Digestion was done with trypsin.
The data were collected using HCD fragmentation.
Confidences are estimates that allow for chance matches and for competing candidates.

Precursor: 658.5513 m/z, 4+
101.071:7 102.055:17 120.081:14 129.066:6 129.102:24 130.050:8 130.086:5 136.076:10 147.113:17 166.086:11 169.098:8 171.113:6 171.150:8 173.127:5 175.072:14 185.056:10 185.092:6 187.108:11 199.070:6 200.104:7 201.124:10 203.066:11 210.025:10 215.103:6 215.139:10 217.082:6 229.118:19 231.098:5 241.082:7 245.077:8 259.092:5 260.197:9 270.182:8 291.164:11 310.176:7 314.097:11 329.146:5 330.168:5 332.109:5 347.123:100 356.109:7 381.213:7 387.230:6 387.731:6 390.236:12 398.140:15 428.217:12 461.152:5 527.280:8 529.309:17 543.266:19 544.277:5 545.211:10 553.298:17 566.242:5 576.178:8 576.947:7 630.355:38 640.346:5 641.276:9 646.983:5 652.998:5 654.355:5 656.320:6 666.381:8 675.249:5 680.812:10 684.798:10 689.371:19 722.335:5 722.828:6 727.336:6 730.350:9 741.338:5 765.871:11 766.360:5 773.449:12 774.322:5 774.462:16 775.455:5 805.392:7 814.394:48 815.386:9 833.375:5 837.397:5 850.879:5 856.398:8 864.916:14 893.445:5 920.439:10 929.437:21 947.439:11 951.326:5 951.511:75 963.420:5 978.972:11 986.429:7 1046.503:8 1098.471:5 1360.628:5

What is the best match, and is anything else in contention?
  DSEEDVVETPAVSHDEHTHQEIK [99%]

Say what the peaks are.
814.39 is y14++; 129.10 is y1-H2O+; 929.44 is y16++; 543.27 is y14+++; 147.11 is y1+; 102.06 is immonium E; 864.92 is y15++; 175.07 is a2+; 765.87 is y13++; 978.97 is y17++; 203.07 is b2+; 314.10 is b3-H2O+; 920.44 is y16-H2O++; 680.81 is y11++; 185.06 is b2-H2O+; 730.35 is y12++; 260.20 is y2+; 576.18 is b5+; 856.40 is y15-NH3++; 805.39 is y14-H2O++; 576.95 is y15+++; 101.07 is immonium Q; 330.17 is internal-VET; 130.09 is y1-NH3+; 654.36 is y5+; 332.11 is b3+; 675.25 is b6+; 1360.63 is y11+; 461.15 is b4+; 774.32 is b7+